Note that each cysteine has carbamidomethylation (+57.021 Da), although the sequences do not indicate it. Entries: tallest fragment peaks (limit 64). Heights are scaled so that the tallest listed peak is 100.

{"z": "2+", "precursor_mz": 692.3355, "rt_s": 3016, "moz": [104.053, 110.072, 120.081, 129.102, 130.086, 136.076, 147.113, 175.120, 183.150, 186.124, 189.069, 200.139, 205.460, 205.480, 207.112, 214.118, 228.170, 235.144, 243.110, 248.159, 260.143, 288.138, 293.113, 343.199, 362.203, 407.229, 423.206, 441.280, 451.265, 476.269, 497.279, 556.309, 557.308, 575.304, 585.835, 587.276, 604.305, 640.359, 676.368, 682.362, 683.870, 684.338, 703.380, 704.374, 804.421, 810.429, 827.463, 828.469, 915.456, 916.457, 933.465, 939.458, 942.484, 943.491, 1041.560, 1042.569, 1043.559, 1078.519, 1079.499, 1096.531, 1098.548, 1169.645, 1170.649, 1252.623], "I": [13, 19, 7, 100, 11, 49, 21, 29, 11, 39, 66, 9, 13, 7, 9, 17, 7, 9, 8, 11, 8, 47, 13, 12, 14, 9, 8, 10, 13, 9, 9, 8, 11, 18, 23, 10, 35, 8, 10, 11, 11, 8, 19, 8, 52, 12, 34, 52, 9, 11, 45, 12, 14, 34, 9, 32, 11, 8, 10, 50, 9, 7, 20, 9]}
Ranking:
#1 MGVYETVNQNTK, firm, 99%
PTMs: none
Chemical formula: C58H94N16O21S
Theoretical neutral mass: 1382.6500 Da
Share of listed intensity explained: 48%
Backbone bonds with an ion: 10 of 11
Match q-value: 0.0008
Precursor neutral mass: 1382.656 Da
Peaks accounted for: 104.053 -> imm. M, 129.102 -> y1-H2O, 130.086 -> y1-NH3, 136.076 -> imm. Y, 147.113 -> y1, 189.069 -> b2, 248.159 -> y2, 260.143 -> a3, 288.138 -> b3, 362.203 -> y3, 587.276 -> y5-NH3, 604.305 -> y5, 703.380 -> y6, 804.421 -> y7, 915.456 -> y8-H2O, 933.465 -> y8, 1078.519 -> y9-H2O, 1079.499 -> y9-NH3, 1096.531 -> y9, 1252.623 -> y11

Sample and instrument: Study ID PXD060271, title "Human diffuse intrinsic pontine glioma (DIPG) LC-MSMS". The specimen is from Homo sapiens. Digestion: trypsin. Instrument and fragmentation method: Q Exactive HF, HCD.